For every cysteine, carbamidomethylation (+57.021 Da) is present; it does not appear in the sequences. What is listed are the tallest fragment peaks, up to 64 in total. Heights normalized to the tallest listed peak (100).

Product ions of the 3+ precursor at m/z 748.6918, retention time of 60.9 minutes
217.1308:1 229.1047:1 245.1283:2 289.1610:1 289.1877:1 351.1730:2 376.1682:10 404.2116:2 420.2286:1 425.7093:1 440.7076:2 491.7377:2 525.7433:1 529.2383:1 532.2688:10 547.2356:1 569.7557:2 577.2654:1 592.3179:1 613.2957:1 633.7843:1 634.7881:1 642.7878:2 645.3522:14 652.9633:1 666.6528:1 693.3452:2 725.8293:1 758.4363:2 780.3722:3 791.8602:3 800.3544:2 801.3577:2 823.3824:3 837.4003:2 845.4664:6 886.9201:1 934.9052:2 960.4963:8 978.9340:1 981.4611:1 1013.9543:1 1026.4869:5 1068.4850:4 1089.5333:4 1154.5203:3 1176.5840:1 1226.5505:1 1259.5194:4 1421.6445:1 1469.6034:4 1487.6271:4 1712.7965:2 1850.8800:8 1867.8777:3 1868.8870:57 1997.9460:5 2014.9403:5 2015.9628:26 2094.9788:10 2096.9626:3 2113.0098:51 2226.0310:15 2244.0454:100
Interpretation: MPFPVNHGTSSEDSLLQDAAK 99%
Modified residues: none
Formula: C96H150N26O34S
Theoretical neutral mass: 2243.0528 Da
Explained intensity: 81%
Cleavages seen: 16 of 20
Source protein: Ubiquitin carboxyl-terminal hydrolase isozyme L1 (UCHL1, P23356)
Residues: 208-228
Observed mass: 2243.054 Da
Order not shown by the fragments: P4-H7, A20-K21
Peak assignments: int PF-CO at 217.1308; int PF at 245.1283; y3 at 289.1877; int VNH at 351.1730; b3 at 376.1682; y4 at 404.2116; b8^2+ at 440.7076; b10-H2O^2+ at 525.7433; y5 at 532.2688; b11-NH3^2+ at 569.7557; b12-H2O^2+ at 633.7843; b12^2+ at 642.7878; y6 at 645.3522; y7 at 758.4363; b15^2+ at 800.3544; b7 at 823.3824; y8 at 845.4664; y9 at 960.4963; b9 at 981.4611; b19^2+ at 1013.9543; b10 at 1068.4850; y10 at 1089.5333; y11 at 1176.5840; b14-NH3 at 1469.6034; b16 at 1712.7965; y18-H2O at 1850.8800; y18 at 1868.8870; y19-H2O at 1997.9460; y19 at 2015.9628; y20-H2O at 2094.9788; y20 at 2113.0098; precursor at 2244.0454

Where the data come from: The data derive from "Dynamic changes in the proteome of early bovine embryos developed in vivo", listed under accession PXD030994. The analysed material came from Bos taurus. Sample conditions: strain: Holstein (donor dams); material: pooled embryos; setting: developed in vivo; time: blastocyst. Peptides were produced with trypsin as the protease. The instrument used was timsTOF Pro.